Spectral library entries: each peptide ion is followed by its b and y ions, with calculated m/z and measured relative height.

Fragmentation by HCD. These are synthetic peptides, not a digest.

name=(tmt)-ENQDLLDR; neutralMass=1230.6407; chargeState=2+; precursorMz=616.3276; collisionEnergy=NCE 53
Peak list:
175.119 100 = y1
290.146 8 = y2
359.213 22 = b1
403.230 3 = y3
473.256 13 = b2
516.314 10 = y4
601.314 6 = b3
716.341 24 = b4

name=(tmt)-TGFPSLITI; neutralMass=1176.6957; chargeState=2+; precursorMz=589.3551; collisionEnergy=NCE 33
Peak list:
132.102 6 = y1
233.150 58 = y2
331.218 2 = b1
346.234 1 = y3
388.239 3 = b2
535.308 27 = b3
719.393 38 = b5
832.477 100 = b6
945.561 33 = b7
1046.608 2 = b8

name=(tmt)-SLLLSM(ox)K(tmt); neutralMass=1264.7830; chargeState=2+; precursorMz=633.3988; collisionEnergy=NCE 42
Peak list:
317.202 78 = b1
376.276 37 = y1
430.286 94 = b2
523.311 2 = y2
543.370 100 = b3
610.343 4 = y3
656.454 38 = b4
723.427 2 = y4
743.486 21 = b5